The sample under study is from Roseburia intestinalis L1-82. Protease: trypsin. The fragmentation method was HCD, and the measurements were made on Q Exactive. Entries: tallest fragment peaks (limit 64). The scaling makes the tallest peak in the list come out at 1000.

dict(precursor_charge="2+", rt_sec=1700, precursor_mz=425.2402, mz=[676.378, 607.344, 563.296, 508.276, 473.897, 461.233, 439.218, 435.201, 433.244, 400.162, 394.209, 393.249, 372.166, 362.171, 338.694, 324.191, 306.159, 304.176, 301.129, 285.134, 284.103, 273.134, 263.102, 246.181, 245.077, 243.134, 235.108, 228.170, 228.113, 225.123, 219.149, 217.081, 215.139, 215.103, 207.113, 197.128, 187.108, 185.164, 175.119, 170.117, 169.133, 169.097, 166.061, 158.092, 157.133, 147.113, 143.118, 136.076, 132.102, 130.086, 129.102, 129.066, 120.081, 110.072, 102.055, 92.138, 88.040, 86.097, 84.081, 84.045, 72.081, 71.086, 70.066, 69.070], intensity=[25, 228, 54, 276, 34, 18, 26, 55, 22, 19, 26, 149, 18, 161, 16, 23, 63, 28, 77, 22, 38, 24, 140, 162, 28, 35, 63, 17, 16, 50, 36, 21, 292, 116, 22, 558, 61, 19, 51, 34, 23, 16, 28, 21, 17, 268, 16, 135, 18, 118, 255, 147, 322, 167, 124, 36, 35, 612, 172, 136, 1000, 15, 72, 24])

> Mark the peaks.
72.081,imm. V
86.097,imm. L/I
120.081,imm. F
215.139,a2
508.276,y4
147.113,y1
129.102,y1-H2O
607.344,y5
84.081,imm. K-NH3
246.181,y2
362.171,int VDF
393.249,y3
263.102,int DF
84.045,imm. E-H2O
102.055,a1
130.086,y1-NH3
215.103,int VD
235.108,int DF-CO
187.108,int VD-CO
225.123,b2-H2O
88.040,imm. D
243.134,b2
304.176,y5²⁺
439.218,b4-H2O
324.191,b3-H2O
228.170,y2-H2O

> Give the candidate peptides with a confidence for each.
EIVDFVK [99%]

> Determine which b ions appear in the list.
b2.